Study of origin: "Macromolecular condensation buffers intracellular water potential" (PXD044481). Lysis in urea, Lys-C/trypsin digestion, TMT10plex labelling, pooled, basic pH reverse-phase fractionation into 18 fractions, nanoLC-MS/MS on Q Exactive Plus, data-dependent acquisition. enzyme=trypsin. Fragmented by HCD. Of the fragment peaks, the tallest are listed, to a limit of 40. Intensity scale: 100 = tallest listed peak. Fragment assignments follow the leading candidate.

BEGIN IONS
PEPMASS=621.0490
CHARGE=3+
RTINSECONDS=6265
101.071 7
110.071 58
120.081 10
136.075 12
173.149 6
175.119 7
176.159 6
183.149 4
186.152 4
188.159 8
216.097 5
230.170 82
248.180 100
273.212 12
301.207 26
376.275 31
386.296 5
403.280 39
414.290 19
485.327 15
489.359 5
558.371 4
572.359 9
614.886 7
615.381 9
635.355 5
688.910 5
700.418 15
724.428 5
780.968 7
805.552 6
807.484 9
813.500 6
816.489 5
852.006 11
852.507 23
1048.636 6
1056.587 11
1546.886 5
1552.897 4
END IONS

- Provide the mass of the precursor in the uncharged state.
  1860.125 Da [(m/z − 1.00728) × 3].

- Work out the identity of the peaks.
  101.071 (Q immonium), 230.170 (tag ion), 273.212 (a1), 301.207 (b1), 376.275 (y1), 386.296 (a2), 414.290 (b2), 572.359 (b4), 700.418 (b5), 724.428 (y10++), 780.968 (y11++), 813.500 (b6), 1048.636 (y6), 1056.587 (b8-NH3)

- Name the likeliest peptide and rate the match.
  (tmt)-ALGTQLM(ox)LLLWK(tmt) (high, 98%)

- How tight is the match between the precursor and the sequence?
  The m/z calculates to 621.0510, so the error is -3.3 ppm.

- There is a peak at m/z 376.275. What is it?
  Assignment for m/z 376.275: y1, i.e. the last residue (K), charge 1+.

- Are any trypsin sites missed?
  Count: 0.

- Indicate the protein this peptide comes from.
  ATP-binding cassette sub-family A member 7 (Abca7, Q91V24), residues 2 to 13.